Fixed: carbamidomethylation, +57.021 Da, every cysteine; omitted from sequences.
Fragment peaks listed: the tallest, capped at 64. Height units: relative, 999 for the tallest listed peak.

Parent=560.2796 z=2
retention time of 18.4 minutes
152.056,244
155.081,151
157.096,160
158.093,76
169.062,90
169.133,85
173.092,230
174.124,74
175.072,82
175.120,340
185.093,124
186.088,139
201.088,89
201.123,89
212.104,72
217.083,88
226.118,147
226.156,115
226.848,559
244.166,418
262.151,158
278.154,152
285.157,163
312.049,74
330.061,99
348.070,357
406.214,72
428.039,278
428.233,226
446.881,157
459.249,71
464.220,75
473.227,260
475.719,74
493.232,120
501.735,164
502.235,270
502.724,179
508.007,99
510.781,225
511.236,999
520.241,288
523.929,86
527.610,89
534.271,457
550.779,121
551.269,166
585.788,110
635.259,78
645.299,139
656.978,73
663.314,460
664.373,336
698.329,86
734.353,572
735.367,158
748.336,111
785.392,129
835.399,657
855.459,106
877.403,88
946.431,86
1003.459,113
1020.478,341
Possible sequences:
1. VGQTAEGAQMK | very high, 99%
Formula: C45H78N14O17S
Mass error: +5.0 ppm
Intensity explained: 34%
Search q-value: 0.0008
From protein: Chain length determinant protein (wzzB, P76372)
Location: 137-147
Cleavage: one end was not made by the enzyme
Residues whose order the peaks leave open: G7-A8, M10-K11
Annotated peaks:
157.096 b2
278.154 y2
285.157 b3
406.214 y3
473.227 y9-H2O++
501.735 y10-H2O++
502.235 y10-NH3++
534.271 y5
551.269 prec-H2O++
645.299 y6-H2O
663.314 y6
734.353 y7
835.399 y8
946.431 y9-NH3
1003.459 y10-NH3
1020.478 y10

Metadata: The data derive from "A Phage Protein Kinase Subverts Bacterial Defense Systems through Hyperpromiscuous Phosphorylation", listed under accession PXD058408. The biological source of the sample is Escherichia coli. Sample details: material: cells. Proteolysis: trypsin. Ion dissociation was performed by HCD.